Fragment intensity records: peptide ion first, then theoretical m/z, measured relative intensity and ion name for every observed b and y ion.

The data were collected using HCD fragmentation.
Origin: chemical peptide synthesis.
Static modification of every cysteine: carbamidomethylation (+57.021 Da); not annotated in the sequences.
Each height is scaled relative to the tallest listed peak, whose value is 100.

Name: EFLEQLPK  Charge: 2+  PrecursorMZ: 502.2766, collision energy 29
#1 147.113 , 10 = y1
#2 244.166 , 100 = y2
#3 277.118 , 14 = b2
#4 357.250 , 23 = y3
#5 364.221 , 15 = y6++
#6 390.202 , 2 = b3
#7 437.755 , 2 = y7++
#8 485.308 , 30 = y4
#9 519.245 , 1 = b4
#10 614.351 , 76 = y5
#11 727.435 , 64 = y6
#12 760.388 , 1 = b6
#13 874.503 , 3 = y7

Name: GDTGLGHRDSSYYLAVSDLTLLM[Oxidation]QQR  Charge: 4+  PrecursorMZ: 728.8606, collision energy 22
#1 175.119 , 19 = y1
#2 289.639 , 5 = y4++
#3 303.178 , 14 = y2
#4 346.181 , 13 = y5++
#5 402.723 , 18 = y6++
#6 431.236 , 26 = y3
#7 453.247 , 15 = y7++
#8 509.789 , 5 = y8++
#9 531.915 , 6 = b15+++
#10 564.937 , 10 = b16+++
#11 567.303 , 5 = y9++
#12 578.271 , 67 = y4
#13 593.948 , 5 = b17+++
#14 610.819 , 3 = y10++
#15 623.776 , 3 = b12++
#16 632.290 , 7 = b18+++
#17 669.985 , 10 = b19+++
#18 691.356 , 100 = y5
#19 703.668 , 49 = b20+++
#20 705.308 , 9 = b13++
#21 741.362 , 6 = b21+++
#22 761.850 , 19 = b14++
#23 779.057 , 7 = b22+++
#24 797.368 , 50 = b15++
#25 804.440 , 45 = y6
#26 846.902 , 27 = b16++
#27 890.418 , 9 = b17++
#28 905.487 , 36 = y7
#29 913.441 , 5 = b25+++
#30 947.932 , 63 = b18++
#31 1004.474 , 27 = b19++
#32 1054.998 , 28 = b20++
#33 1111.540 , 16 = b21++
#34 1168.082 , 5 = b22++

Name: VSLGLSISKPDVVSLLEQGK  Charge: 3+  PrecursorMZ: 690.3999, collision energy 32
#1 147.113 , 51 = y1
#2 187.108 , 80 = b2
#3 204.134 , 39 = y2
#4 332.193 , 34 = y3
#5 357.213 , 27 = b4
#6 461.235 , 45 = y4
#7 470.297 , 11 = b5
#8 574.320 , 54 = y5
#9 592.830 , 19 = y11++
#10 656.877 , 24 = y12++
#11 687.404 , 23 = y6
#12 700.393 , 30 = y13++
#13 756.935 , 21 = y14++
#14 757.445 , 21 = b8
#15 774.436 , 83 = y7
#16 800.451 , 99 = y15++
#17 856.993 , 32 = y16++
#18 869.503 , 9 = b17++
#19 873.504 , 36 = y8
#20 885.504 , 100 = y17++
#21 942.046 , 37 = y18++
#22 985.562 , 42 = y19++
#23 1184.652 , 98 = y11
#24 1196.688 , 12 = b12
#25 1399.779 , 19 = y13

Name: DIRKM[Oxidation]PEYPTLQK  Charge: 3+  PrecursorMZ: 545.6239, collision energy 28
#1 147.113 , 47 = y1
#2 229.118 , 5 = b2
#3 257.161 , 11 = b4++
#4 275.171 , 13 = y2
#5 293.682 , 23 = y5++
#6 330.679 , 15 = b5++
#7 375.213 , 8 = y6++
#8 379.205 , 4 = b6++
#9 385.219 , 4 = b3
#10 388.255 , 9 = y3
#11 443.726 , 57 = b7++
#12 488.261 , 36 = y8++
#13 489.303 , 7 = y4
#14 513.314 , 18 = b4
#15 525.258 , 64 = b8++
#16 561.779 , 4 = y9++
#17 573.784 , 5 = b9++
#18 586.356 , 100 = y5
#19 624.308 , 35 = b10++
#20 660.350 , 26 = b5
#21 680.850 , 49 = b11++
#22 703.877 , 9 = y11++
#23 744.879 , 36 = b12++
#24 749.419 , 43 = y6
#25 878.462 , 5 = y7
#26 886.445 , 5 = b7
#27 975.515 , 22 = y8
#28 1049.508 , 9 = b8

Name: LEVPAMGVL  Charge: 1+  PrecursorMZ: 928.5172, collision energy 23
#1 243.134 , 2 = b2
#2 342.202 , 3 = b3
#3 419.232 , 2 = y4
#4 439.255 , 1 = b4
#5 510.292 , 6 = b5
#6 587.322 , 100 = y6
#7 641.333 , 23 = b6
#8 686.391 , 15 = y7
#9 698.354 , 22 = b7
#10 797.423 , 54 = b8

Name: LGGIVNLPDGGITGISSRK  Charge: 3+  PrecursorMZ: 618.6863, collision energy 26
#1 147.113 , 1 = y1
#2 171.113 , 5 = b2
#3 228.134 , 16 = b3
#4 295.685 , 1 = y5++
#5 324.195 , 1 = y6++
#6 341.218 , 16 = b4
#7 374.719 , 4 = y7++
#8 390.246 , 1 = y3
#9 431.261 , 1 = y8++
#10 440.287 , 8 = b5
#11 459.772 , 1 = y9++
#12 477.278 , 4 = y4
#13 488.283 , 4 = y10++
#14 545.796 , 1 = y11++
#15 554.330 , 4 = b6
#16 590.362 , 1 = y5
#17 594.323 , 85 = y12++
#18 647.383 , 5 = y6
#19 650.865 , 24 = y13++
#20 667.414 , 5 = b7
#21 707.886 , 75 = y14++
#22 748.431 , 8 = y7
#23 757.420 , 100 = y15++
#24 813.962 , 4 = y16++
#25 842.473 , 14 = y17++
#26 854.473 , 1 = b18++
#27 861.515 , 1 = y8
#28 870.984 , 24 = y18++
#29 879.493 , 1 = b9
#30 918.537 , 1 = y9
#31 975.558 , 2 = y10
#32 993.536 , 2 = b11
#33 1090.585 , 1 = y11
#34 1106.620 , 1 = b12
#35 1187.638 , 7 = y12
#36 1207.668 , 1 = b13
#37 1264.690 , 1 = b14
#38 1300.722 , 1 = y13
#39 1414.765 , 1 = y14